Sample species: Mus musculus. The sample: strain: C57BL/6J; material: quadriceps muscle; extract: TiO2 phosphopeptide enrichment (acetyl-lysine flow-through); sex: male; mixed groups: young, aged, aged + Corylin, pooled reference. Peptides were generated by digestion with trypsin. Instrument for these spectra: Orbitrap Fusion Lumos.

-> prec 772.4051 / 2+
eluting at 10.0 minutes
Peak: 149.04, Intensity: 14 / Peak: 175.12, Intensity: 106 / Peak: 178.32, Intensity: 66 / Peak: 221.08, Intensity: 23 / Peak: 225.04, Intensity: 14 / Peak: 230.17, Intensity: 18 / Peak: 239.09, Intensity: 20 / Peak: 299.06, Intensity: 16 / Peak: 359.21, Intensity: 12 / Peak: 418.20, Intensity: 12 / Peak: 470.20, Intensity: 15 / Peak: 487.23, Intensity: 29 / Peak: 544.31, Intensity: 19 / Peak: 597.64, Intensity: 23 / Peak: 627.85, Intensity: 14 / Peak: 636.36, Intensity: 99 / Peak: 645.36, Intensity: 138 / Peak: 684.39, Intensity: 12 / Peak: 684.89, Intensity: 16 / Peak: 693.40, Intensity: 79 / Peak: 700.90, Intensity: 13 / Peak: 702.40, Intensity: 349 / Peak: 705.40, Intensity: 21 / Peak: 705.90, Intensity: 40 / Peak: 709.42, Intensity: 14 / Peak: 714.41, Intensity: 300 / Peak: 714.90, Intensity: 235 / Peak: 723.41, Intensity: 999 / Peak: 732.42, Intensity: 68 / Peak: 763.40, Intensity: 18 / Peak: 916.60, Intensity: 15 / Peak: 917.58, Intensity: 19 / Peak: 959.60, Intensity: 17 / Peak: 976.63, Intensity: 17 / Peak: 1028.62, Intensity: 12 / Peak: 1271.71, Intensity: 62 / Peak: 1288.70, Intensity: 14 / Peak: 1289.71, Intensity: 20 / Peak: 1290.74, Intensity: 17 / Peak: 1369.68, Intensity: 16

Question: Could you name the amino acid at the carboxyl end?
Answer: Arginine, i.e. R.

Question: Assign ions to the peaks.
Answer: 175.12 -> y1 | 418.20 -> y3 | 359.21 -> b1 | 959.60 -> b4 | 1369.68 -> b7 | 487.23 -> y4-98 | 544.31 -> y7-98(2+) | 1028.62 -> b5-98 | 1271.71 -> b7-98 | 636.36 -> b7-98(2+) | 723.41 -> precursor-98(2+) | 763.40 -> precursor-18(2+) | 230.17 -> whole tag

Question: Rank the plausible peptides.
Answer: [TMT6plex]-ESK[TMT6plex]RS[Phospho]QDR, near certain

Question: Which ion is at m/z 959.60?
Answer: The identity of the m/z 959.60 peak is b4: the first 4 residues (ESKR), charge 1+.

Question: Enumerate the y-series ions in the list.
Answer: y1 and y3.

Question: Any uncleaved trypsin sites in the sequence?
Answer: Yes, 2; the enzyme did not cut after K3 and R4.

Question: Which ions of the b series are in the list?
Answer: b1, b4 and b7.